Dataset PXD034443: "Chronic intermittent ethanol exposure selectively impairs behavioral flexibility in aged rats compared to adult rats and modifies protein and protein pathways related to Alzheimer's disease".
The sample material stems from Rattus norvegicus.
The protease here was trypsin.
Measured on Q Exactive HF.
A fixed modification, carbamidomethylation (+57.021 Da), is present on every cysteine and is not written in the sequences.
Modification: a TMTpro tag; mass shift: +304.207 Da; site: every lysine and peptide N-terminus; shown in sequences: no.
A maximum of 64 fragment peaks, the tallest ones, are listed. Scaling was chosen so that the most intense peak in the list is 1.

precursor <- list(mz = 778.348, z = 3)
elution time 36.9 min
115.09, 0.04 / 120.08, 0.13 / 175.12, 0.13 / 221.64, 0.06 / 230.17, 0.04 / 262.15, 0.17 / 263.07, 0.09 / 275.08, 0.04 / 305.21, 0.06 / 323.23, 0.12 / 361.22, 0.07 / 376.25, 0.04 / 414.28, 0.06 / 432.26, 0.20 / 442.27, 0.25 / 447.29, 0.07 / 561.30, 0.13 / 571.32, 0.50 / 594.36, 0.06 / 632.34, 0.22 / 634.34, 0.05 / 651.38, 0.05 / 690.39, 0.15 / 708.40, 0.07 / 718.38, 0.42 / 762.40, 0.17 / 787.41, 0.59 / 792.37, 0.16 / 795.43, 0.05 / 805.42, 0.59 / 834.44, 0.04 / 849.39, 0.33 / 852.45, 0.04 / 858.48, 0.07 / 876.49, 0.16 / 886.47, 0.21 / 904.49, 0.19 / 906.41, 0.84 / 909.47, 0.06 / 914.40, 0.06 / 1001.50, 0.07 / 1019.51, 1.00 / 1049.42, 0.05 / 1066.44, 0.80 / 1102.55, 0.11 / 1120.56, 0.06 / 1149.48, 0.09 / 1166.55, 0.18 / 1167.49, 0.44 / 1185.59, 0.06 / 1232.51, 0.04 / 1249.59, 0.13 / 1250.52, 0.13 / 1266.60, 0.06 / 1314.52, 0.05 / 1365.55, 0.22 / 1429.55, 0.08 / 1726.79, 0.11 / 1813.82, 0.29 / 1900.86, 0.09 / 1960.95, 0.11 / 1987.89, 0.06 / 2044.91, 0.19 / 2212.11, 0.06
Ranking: {"HEFSVDM(ox)TCGGCAEAVSR": "99%"}
Modified residues: oxidation on M7; Share of listed intensity explained: 81%; Observed mass: 2332.022 Da; Residues the ladder does not order: none
Peaks accounted for: 175.12: y1 | 262.15: y2 | 361.22: y3 | 432.26: y4 | 561.30: y5 | 632.34: y6 | 792.37: y7 | 849.39: y8 | 906.41: y9 | 1066.44: y10 | 1167.49: y11 | 1314.52: y12 | 1429.55: y13 | 442.27: b1 | 221.64: b1++ | 571.32: b2 | 718.38: b3 | 805.42: b4 | 904.49: b5 | 1019.51: b6 | 1166.55: b7 | 1049.42: y10-NH3 | 1149.48: y11-H2O | 1250.52: y12-CH4SO | 1365.55: y13-CH4SO | 787.41: b4-H2O | 886.47: b5-H2O | 1001.50: b6-H2O | 1102.55: b7-CH4SO | 1249.59: b8-H2O | 414.28: a1 | 690.39: a3 | 876.49: a5 | 263.07: int(DM(ox)) | 275.08: int(CGG) | 120.08: immonium F | 305.21: tag ion